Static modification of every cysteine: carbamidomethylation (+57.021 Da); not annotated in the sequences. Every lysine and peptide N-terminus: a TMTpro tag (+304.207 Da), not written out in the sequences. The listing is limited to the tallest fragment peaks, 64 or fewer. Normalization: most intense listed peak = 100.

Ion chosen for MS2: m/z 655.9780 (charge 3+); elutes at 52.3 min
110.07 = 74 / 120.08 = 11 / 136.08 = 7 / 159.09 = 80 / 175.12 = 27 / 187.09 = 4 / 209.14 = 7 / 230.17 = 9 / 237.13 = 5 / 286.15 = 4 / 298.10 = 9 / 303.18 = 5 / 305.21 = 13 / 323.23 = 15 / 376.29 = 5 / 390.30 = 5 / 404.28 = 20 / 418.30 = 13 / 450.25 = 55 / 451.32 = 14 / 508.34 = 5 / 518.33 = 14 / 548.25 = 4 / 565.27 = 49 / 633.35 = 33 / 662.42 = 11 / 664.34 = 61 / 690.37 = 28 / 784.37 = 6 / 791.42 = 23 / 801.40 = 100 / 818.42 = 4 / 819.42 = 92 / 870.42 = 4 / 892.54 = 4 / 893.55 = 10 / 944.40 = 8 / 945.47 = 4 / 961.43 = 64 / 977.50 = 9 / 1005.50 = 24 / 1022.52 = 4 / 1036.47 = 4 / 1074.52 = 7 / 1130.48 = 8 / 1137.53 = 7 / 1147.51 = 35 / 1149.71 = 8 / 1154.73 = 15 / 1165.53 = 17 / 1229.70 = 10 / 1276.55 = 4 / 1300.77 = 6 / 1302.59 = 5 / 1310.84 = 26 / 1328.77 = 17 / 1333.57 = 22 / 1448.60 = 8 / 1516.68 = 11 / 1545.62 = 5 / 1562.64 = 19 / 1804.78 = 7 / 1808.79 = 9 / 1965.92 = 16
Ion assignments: 175.12 -> y(1), 303.18 -> y(2), 450.25 -> y(3), 565.27 -> y(4), 664.34 -> y(5), 801.40 -> y(6), 961.43 -> y(7), 1147.51 -> y(8), 1276.55 -> y(9), 1333.57 -> y(10), 1448.60 -> y(11), 1562.64 -> y(12), 404.28 -> b(1), 518.33 -> b(2), 633.35 -> b(3), 690.37 -> b(4), 819.42 -> b(5), 1005.50 -> b(6), 1165.53 -> b(7), 1302.59 -> b(8), 1516.68 -> b(10), 286.15 -> y(2)-NH3, 548.25 -> y(4)-NH3, 784.37 -> y(6)-NH3, 944.40 -> y(7)-NH3, 1130.48 -> y(8)-NH3, 1545.62 -> y(12)-NH3, 376.29 -> a(1), 791.42 -> a(5), 977.50 -> a(6), 1137.53 -> a(7), 1965.92 -> precursor, 209.14 -> internal-HV-CO, 237.13 -> internal-HV, 298.10 -> internal-CH, 110.07 -> imm. H, 120.08 -> imm. F, 159.09 -> imm. W, 305.21 -> intact tag
Likeliest peptide: VNDGEWCHVDFQR [firm, 99%]
Mods: only the fixed ones
Chemical formula: C79[13C]7H125N23[15N]2O26S
Precursor mass error: -0.1 ppm
Intensity explained: 82%
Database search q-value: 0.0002
Observed mass: 1964.912 Da
Order not fixed by the main ion series: none

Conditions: The analysed material came from Rattus norvegicus. The sample: material: hippocampus; time: young adult (8 weeks old at start); tmt mix: ethanol gavage and water gavage rats; fraction: 16. The proteins underwent trypsin digestion. Data were collected on Q Exactive HF.